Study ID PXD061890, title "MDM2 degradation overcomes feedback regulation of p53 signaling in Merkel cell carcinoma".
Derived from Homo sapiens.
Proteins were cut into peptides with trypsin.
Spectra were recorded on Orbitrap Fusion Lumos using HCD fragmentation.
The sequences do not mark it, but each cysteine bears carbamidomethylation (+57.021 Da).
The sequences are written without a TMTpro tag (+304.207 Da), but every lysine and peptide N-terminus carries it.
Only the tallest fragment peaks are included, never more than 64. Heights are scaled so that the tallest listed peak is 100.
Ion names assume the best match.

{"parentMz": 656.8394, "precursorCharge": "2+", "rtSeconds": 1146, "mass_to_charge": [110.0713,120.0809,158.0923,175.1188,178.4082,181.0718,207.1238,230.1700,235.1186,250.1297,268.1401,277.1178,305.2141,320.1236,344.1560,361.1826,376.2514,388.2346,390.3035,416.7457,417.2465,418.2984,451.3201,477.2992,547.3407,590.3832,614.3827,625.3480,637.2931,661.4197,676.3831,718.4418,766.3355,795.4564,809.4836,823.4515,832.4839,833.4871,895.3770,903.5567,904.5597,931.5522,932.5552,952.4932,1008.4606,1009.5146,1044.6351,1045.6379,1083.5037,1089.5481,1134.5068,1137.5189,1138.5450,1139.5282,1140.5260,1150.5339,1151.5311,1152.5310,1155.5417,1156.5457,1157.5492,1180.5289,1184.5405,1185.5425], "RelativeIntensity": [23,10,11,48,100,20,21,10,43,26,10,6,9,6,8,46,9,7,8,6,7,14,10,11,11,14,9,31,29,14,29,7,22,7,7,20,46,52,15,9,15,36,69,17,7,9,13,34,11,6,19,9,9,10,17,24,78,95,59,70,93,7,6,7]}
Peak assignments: y(1) +R = 175.1188, y(3) +GE = 361.1826, y(5) +FE = 637.2931, y(6) +E = 766.3355, y(7) +E = 895.3770, b(1) +L = 418.2984, b(2) +E = 547.3407, b(3) +E = 676.3831, b(4) +F = 823.4515, b(5) +E = 952.4932, b(6) +G = 1009.5146, y(1)-NH3 = 158.0923, y(3)-NH3 = 344.1560, a(1) = 390.3035, a(4) = 795.4564, imm F = 120.0809, whole tag = 305.2141
Best candidate: LEEFEGER (near certain, 99%)
Modified residues: only the fixed ones; Molecular formula: C51[13C]7H90N12[15N]2O20; Calculated mass: 1311.6631 Da; Error: +0.8 ppm; Explained intensity: 21%; Backbone bonds with an ion: 7 of 7; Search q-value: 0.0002; Protein: Golgin subfamily A member 3 (GOLGA3, Q08378); Protein positions: 674-681; Precursor neutral mass: 1311.664 Da; Residues the ladder does not order: none